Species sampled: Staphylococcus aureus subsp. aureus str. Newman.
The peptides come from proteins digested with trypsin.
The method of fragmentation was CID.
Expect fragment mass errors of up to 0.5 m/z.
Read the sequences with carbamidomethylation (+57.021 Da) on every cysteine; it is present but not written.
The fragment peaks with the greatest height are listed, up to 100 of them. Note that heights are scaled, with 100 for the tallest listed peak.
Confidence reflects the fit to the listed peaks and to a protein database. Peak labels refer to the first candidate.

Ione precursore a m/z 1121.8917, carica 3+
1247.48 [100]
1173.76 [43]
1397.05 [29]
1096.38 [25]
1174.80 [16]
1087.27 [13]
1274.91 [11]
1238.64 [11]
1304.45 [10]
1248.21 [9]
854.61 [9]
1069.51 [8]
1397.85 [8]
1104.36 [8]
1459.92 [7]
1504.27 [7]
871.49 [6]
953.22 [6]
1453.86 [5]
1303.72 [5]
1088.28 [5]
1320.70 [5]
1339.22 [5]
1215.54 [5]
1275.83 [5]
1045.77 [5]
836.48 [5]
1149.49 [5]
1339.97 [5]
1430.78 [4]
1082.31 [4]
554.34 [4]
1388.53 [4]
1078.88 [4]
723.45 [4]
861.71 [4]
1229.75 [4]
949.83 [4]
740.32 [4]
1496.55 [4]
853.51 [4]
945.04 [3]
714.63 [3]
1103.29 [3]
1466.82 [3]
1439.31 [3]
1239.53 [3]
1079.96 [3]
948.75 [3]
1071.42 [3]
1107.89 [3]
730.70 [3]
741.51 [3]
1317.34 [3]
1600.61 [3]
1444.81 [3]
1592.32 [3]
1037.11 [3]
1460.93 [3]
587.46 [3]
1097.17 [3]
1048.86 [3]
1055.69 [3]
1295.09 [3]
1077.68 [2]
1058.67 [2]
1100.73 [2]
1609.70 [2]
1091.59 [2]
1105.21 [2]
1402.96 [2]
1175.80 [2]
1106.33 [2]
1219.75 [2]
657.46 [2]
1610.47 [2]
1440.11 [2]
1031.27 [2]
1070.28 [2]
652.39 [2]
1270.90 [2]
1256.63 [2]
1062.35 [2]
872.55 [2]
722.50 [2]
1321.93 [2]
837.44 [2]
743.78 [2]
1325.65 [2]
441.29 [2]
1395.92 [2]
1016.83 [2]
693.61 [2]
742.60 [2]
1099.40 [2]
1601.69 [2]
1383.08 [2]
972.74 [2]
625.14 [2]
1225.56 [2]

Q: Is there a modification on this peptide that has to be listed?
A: Yes, oxidation on M14.

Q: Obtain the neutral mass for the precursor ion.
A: Neutral mass: 3362.653 Da; formula: (m/z − 1.00728) × 3.

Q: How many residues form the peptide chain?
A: 29 residues.

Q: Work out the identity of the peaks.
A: b5-H2O (554.34), y6 (714.63), b8-H2O (853.51), b8-NH3 (854.61), y7 (861.71), b8 (871.49), b8 isotope (872.55), y8 (948.75), b16++ (953.22), y9-H2O (1058.67), b19-H2O++ (1087.27), b19++ (1096.38), y10 (1173.76), y10 isotope (1174.80), y21++ (1247.48), y11 (1274.91), y11 isotope (1275.83), y22++ (1303.72), y24++ (1397.05), y12 (1402.96), b25++ (1439.31), y13 (1459.92), y13 isotope (1460.93), b13 (1466.82)

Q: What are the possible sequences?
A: DNQTIDAIPVRNEM[Oxidation]YQGQTPQSFNINLLK 99%